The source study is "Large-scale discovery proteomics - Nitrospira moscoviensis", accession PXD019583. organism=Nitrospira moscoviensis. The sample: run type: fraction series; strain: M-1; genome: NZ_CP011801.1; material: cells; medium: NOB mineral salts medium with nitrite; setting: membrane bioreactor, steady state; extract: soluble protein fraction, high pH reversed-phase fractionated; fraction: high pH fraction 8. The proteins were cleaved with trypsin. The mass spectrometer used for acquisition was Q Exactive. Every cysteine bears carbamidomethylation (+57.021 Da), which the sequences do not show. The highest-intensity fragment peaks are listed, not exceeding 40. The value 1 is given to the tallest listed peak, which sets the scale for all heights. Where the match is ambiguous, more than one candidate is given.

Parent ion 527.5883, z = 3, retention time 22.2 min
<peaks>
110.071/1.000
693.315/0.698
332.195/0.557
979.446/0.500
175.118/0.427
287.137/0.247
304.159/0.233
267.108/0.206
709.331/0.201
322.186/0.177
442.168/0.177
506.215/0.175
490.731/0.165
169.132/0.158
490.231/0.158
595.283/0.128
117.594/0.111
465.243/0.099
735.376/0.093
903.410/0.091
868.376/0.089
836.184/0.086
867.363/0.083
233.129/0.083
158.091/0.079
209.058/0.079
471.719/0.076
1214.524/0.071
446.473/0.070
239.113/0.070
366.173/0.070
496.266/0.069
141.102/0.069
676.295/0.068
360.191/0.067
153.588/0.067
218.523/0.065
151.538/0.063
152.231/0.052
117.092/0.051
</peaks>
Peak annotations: immonium H = 110.071; y(1)-NH3+ = 158.091; y(1)+ = 175.118; b(4)++ = 233.129; a(2)+ = 239.113; b(2)+ = 267.108; y(2)+ = 322.186; b(3)+ = 366.173; b(4)+ = 465.243; y(5)+ = 595.283; y(6)+ = 709.331; b(7)+ = 735.376; y(8)+ = 903.410
Top candidate: HEVVNVGHNSGEFR
Match confidence: almost certain, 99%
Runners-up: nothing close
Calculated monoisotopic mass: 1579.7492 Da
Matched intensity: 39%
Bond coverage: 9 of 13
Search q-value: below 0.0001
Protein match: Aklaviketone reductase (NITMOv2_2254, A0A0K2GCI7)
Protein positions: 24-37
Measured neutral mass: 1579.743 Da
Order not shown by the fragments: H1-E2, N5-V6, S10-E12